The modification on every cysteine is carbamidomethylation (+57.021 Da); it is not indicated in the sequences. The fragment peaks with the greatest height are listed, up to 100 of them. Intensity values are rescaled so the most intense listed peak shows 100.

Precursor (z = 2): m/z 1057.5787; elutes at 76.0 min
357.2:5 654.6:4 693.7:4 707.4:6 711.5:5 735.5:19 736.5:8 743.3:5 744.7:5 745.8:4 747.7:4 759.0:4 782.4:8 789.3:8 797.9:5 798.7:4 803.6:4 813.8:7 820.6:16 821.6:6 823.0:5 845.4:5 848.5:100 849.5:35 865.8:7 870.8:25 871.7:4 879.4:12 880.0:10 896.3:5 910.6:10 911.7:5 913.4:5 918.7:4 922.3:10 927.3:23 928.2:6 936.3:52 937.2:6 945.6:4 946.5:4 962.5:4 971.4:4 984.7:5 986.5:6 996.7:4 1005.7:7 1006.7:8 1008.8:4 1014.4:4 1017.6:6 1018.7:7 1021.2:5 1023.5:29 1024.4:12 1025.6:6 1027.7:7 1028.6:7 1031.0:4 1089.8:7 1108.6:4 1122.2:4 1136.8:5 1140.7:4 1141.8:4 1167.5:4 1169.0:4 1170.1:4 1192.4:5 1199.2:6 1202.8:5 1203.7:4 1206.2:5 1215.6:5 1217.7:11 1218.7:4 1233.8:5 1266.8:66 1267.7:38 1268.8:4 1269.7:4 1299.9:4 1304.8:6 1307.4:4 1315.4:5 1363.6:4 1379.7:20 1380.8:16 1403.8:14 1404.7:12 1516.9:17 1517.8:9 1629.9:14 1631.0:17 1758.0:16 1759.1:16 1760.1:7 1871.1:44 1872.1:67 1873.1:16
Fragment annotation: y3 +LPQ = 357.2 | y6 +LLQ = 711.5 | y12 = 1266.8 | y13 +L = 1379.7 | b6 = 735.5 | b7 +L = 848.5 | b8 +P = 945.6 | b11 +SGQ = 1217.7 | b12 +S = 1304.8 | b13 +V = 1403.8 | b14 +L = 1516.9 | b15 +L = 1629.9 | b16 +Q = 1758.0 | b17 +L = 1871.1 | b17 2+ = 936.3 | a6 = 707.4 | a7 = 820.6 | b6 M+1 = 736.5 | b7 M+1 = 849.5 | b11 M+1 = 1218.7 | y12 M+1 = 1267.7 | y13 M+1 = 1380.8 | b13 M+1 = 1404.7 | b14 M+1 = 1517.8 | b15 M+1 = 1631.0 | b16 M+1 = 1759.1
Best hit: SNRITYLPSGQSVLLQLPQ
Posterior probability: 0.40
Could also be: SRNITYLPSGQSVLLQLPQ, probability 0.35
Two adjacent residues could be the other way round.
Precursor neutral mass: 2113.143 Da

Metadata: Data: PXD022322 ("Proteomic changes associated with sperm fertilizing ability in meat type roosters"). Taxon: Gallus gallus. The sample: material: spermatozoa. Protease used: trypsin. Recorded on LTQ Orbitrap Velos. Fragment m/z values are accurate only to about 0.5.